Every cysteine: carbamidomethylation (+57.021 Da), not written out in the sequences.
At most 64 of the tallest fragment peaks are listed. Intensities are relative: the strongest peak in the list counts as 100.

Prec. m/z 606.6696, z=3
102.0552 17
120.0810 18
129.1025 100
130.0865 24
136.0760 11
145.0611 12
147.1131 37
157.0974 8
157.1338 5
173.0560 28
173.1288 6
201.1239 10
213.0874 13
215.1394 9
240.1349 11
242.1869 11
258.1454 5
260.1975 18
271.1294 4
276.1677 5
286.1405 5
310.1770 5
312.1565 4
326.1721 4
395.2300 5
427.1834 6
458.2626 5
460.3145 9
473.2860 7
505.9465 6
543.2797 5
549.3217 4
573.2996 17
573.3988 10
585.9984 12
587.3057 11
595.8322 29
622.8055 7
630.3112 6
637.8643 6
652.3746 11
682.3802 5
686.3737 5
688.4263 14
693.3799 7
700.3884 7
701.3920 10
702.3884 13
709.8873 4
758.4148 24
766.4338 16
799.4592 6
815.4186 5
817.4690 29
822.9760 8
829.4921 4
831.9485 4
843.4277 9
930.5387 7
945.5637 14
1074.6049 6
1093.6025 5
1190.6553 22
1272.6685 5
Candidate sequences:
1) [+42.0106]-IFPDIPYTKKPAETR [fairly high]
Molecular formula: C85H132N20O24
Calculated monoisotopic mass: 1816.9723 Da
Error: +8.0 ppm
Backbone bonds with an ion: 11 of 14
Observed mass: 1816.987 Da
Order taken from the database: P11-E13, T14-R15
What each peak is:
102.0552 17 immonium E
120.0810 18 immonium F
129.1025 100 none
130.0865 24 none
136.0760 11 immonium Y
145.0611 12 none
147.1131 37 none
157.0974 8 none
157.1338 5 none
173.0560 28 none
173.1288 6 none
201.1239 10 none
213.0874 13 none
215.1394 9 none
240.1349 11 none
242.1869 11 none
258.1454 5 none
260.1975 18 none
271.1294 4 none
276.1677 5 y2
286.1405 5 none
310.1770 5 none
312.1565 4 none
326.1721 4 int(PDI)
395.2300 5 none
427.1834 6 none
458.2626 5 none
460.3145 9 none
473.2860 7 none
505.9465 6 y13+++
543.2797 5 none
549.3217 4 none
573.2996 17 y5
573.3988 10 none
585.9984 12 none
587.3057 11 none
595.8322 29 y10++
622.8055 7 none
630.3112 6 none
637.8643 6 none
652.3746 11 y11++
682.3802 5 none
686.3737 5 none
688.4263 14 none
693.3799 7 none
700.3884 7 none
701.3920 10 y6
702.3884 13 none
709.8873 4 y12++
758.4148 24 y13++
766.4338 16 none
799.4592 6 none
815.4186 5 none
817.4690 29 none
822.9760 8 none
829.4921 4 y7
831.9485 4 y14++
843.4277 9 none
930.5387 7 y8
945.5637 14 none
1074.6049 6 none
1093.6025 5 y9
1190.6553 22 y10
1272.6685 5 none

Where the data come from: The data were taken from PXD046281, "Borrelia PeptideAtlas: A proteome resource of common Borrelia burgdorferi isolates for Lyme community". The sample was taken from Borreliella burgdorferi. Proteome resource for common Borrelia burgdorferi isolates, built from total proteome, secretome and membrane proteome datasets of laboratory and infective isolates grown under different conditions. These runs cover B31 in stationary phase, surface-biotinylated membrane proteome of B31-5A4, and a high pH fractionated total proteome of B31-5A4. Recorded for this sample: run type: fraction series; strain: B31-5A4; extract: total proteome, high pH reversed-phase fractionation; fraction: fraction 10.